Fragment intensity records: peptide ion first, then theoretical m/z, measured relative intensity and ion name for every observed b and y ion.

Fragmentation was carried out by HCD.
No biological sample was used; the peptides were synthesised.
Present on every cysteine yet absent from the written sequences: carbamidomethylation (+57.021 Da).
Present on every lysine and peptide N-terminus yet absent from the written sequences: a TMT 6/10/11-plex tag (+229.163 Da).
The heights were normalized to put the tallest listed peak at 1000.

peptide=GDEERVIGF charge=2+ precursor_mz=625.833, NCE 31
{166.086, 179} y(1);
{223.108, 313} y(2);
{287.192, 75} b(1);
{336.192, 90} y(3);
{402.219, 746} b(2);
{408.706, 1000} b(5)^2;
{458.240, 358} b(6)^2;
{514.782, 403} b(7)^2;
{531.261, 791} b(3);
{543.293, 403} b(8)^2;
{591.361, 403} y(5);
{660.304, 507} b(4);
{720.404, 866} y(6);
{849.446, 896} y(7);
{964.473, 134} y(8)

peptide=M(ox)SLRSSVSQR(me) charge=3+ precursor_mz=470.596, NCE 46
{189.135, 1000} y(1);
{317.193, 140} y(2);
{377.206, 100} b(1);
{404.225, 640} y(3);
{417.233, 50} y(7)^2;
{464.238, 110} b(2);
{473.775, 650} y(8)^2;
{503.294, 280} y(4);
{517.291, 300} y(9)^2;
{590.326, 410} y(5);
{677.358, 660} y(6)

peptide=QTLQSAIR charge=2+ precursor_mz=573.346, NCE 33
{175.119, 1000} y(1);
{288.203, 50} y(2);
{358.229, 400} b(1);
{359.240, 70} y(3);
{446.272, 100} y(4);
{459.276, 230} b(2);
{572.361, 270} b(3);
{574.331, 260} y(5);
{687.415, 130} y(6);
{700.419, 260} b(4);
{787.451, 210} b(5);
{788.462, 540} y(7);
{858.488, 630} b(6);
{971.572, 380} b(7)

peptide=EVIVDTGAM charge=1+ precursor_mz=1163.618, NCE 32
{359.213, 450} b(1);
{458.281, 870} b(2);
{571.365, 970} b(3);
{670.434, 440} b(4);
{785.461, 1000} b(5);
{886.508, 210} b(6);
{943.530, 260} b(7);
{1014.567, 200} b(8)

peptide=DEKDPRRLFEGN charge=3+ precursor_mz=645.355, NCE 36
{133.061, 20} y(1);
{345.197, 20} b(1);
{473.766, 270} b(4)^2;
{494.770, 1000} y(8)^2;
{831.498, 10} b(3);
{946.525, 310} b(4);
{988.532, 20} y(8)